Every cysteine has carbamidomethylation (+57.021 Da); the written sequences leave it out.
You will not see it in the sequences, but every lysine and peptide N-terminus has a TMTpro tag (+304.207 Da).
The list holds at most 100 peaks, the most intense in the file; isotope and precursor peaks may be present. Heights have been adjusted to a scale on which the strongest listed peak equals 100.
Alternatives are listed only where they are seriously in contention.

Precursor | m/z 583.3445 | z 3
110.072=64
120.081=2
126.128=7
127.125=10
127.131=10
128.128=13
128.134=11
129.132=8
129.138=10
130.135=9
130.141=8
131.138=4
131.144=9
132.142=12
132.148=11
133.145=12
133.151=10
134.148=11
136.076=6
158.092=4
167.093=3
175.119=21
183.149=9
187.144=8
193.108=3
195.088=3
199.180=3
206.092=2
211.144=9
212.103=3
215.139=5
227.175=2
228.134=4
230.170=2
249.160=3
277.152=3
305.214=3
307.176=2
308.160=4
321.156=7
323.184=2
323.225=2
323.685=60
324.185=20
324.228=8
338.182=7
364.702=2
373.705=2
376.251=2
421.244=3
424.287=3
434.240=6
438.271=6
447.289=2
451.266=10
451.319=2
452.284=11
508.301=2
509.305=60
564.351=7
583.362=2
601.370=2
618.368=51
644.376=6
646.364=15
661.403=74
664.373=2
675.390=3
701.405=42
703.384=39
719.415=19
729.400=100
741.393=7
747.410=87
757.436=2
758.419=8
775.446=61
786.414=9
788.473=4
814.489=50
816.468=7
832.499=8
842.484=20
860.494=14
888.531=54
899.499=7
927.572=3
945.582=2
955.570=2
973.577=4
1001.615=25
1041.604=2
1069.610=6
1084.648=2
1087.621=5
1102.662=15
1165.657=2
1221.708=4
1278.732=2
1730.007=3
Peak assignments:
y1 +R	175.119
y2 +Y	338.182
y3 +L	451.266
y4 +I	564.351
y5 +P	661.403
y6 +N	775.446
y7 +I	888.531
y8 +L	1001.615
y9 +T	1102.662
b1 +F	452.284
b2 +G	509.305
b3 +H	646.364
b3++	323.685
b4 +T	747.410
b5 +L	860.494
b6 +I	973.577
b7 +N	1087.621
y1-NH3	158.092
y2-NH3	321.156
y3-NH3	434.240
y5-NH3	644.376
y6-NH3	758.419
y9-H2O	1084.648
y10-H2O	1221.708
y11-H2O	1278.732
b4-H2O	729.400
b5-H2O	842.484
b6-H2O	955.570
b7-H2O	1069.610
a1	424.287
a3	618.368
a4	719.415
a5	832.499
a6	945.582
int GH-CO	167.093
int PI-CO	183.149
int TL-CO	187.144
int GH	195.088
int LI-CO	199.180
int PI	211.144
int NP	212.103
int TL	215.139
int LI	227.175
int IN	228.134
int LY-CO	249.160
int LY	277.152
int PIL	324.228
int LINP	438.271
Imm-H	110.072
Imm-F	120.081
Imm-Y	136.076
intact tag	305.214
tag reporter	126.128
tag reporter	127.125
tag reporter	127.131
tag reporter	128.128
tag reporter	128.134
tag reporter	129.132
tag reporter	129.138
tag reporter	130.135
tag reporter	130.141
tag reporter	131.138
tag reporter	131.144
tag reporter	132.142
tag reporter	132.148
tag reporter	133.145
tag reporter	133.151
tag reporter	134.148
b3++ iso1	324.185
Proposed peptides:
#1 FGHTLINPILYR - toss-up, 50%
#2 FGHTLINPLLYR - toss-up, 50%
Leucine and isoleucine cannot be told apart here.
Precursor neutral mass: 1747.012 Da

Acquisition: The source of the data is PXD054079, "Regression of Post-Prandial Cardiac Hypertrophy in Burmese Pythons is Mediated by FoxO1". Derived from Python bivittatus. The peptides result from digestion with trypsin. The peptides were measured on Q Exactive HF-X. Peaks come from MaxQuant's processed lists, in which most multiply charged fragments are given as 1+.